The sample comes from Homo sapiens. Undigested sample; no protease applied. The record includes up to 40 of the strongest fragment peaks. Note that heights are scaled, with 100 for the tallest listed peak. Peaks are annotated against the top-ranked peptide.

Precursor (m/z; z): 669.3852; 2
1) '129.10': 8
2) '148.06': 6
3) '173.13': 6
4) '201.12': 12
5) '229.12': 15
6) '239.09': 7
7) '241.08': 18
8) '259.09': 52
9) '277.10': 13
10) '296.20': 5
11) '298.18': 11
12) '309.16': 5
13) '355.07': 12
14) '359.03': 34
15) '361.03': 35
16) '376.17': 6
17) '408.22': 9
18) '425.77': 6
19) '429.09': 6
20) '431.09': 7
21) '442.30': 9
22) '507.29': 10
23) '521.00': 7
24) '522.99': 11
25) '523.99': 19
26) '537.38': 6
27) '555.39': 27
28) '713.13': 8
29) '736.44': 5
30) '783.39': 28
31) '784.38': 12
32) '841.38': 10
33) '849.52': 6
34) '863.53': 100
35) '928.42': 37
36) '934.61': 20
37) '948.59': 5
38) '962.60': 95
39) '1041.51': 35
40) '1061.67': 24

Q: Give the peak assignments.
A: y1 +E (148.06), y2 +E (277.10), y3 +V (376.17), y7 (783.39), b2 +LS (201.12), b4 +LK (442.30), b5 +L (555.39), b8 +PPN (863.53), b9 +V (962.60), b10 +V (1061.67), y2-18 (259.09), b3-18 (296.20), b5-18 (537.38), a2 (173.13), a9 (934.61), VE internal (229.12), PPN internal (309.16), PPNV internal (408.22), PPNVV internal (507.29)

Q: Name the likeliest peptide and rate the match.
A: LSLKLPPNVVEE [near certain, 99%]

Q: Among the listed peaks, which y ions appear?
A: y1, y2, y3 and y7.